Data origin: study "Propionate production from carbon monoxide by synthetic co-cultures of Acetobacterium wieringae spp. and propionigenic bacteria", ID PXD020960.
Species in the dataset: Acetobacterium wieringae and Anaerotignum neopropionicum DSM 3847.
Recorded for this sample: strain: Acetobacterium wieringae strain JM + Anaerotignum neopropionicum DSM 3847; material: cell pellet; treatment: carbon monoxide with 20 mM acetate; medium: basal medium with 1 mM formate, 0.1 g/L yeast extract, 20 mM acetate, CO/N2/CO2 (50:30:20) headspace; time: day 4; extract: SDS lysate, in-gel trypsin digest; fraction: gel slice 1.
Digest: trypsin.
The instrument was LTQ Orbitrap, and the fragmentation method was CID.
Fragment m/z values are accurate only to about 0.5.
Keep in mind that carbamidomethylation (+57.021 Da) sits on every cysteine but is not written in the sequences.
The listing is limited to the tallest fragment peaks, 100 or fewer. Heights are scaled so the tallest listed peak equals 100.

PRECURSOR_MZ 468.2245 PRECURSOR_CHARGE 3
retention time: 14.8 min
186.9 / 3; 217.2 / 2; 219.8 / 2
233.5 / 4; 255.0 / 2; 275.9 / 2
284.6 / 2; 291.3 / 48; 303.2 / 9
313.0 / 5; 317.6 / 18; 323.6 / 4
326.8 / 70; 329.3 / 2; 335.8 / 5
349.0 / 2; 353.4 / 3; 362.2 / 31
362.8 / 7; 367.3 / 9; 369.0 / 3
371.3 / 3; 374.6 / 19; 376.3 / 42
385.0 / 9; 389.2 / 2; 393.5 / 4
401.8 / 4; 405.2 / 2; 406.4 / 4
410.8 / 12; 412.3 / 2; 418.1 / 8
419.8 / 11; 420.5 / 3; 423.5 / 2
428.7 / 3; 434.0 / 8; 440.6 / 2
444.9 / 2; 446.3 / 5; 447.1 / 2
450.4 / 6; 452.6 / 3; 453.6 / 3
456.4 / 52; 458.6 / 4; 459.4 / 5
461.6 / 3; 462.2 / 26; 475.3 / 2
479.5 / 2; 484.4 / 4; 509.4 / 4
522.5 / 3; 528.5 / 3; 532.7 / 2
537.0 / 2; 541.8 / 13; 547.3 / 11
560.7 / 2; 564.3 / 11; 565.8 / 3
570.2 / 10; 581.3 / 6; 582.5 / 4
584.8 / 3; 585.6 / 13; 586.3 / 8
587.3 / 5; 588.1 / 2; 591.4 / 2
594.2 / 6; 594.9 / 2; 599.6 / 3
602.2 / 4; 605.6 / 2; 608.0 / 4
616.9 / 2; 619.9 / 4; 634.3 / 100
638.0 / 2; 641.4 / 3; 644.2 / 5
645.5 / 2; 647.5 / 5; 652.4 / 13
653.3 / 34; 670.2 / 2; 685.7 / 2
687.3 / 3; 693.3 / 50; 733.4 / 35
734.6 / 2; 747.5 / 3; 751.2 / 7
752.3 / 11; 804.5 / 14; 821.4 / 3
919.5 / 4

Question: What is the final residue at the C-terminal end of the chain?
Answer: The residue is lysine (K).

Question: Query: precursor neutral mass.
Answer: 1401.652 Da, found by subtracting 1.00728 from the m/z and multiplying the difference by 3.

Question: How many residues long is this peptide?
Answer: It has 13 residues.

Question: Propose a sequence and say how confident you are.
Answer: QFAHDAVSEDGVK
Probability correct: 99%

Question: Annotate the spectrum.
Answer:
- y3, 303.2
- y5, 547.3
- y6, 634.3
- y6++, 317.6
- y7, 733.4
- y7++, 367.3
- y8, 804.5
- y9, 919.5
- y11++, 564.3
- b6, 670.2
- b7++, 385.0
- b8++, 428.7
- b5-H2O, 581.3
- b6-H2O, 652.4
- b6-H2O++, 326.8
- b10-H2O++, 541.8
- b11-H2O++, 570.2
- b8-H2O++ or y12-H2O+++, 419.8
- prec-H2O+++, 462.2
- y7 M+1, 734.6

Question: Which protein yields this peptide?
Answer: NADH-quinone oxidoreductase subunit NuoF (hndC_1, A0A1F2PMM4, Acetobacterium wieringae), residues 179 to 191 (not unique: other genes encoding it, 1).

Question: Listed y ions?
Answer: y3, y5, y6, y7, y8, y9 and y11.

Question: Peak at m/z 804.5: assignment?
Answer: The peak at m/z 804.5 is assigned to y8, which represents the last 8 residues (AVSEDGVK), charge 1+.

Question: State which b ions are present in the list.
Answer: b6, b7 and b8.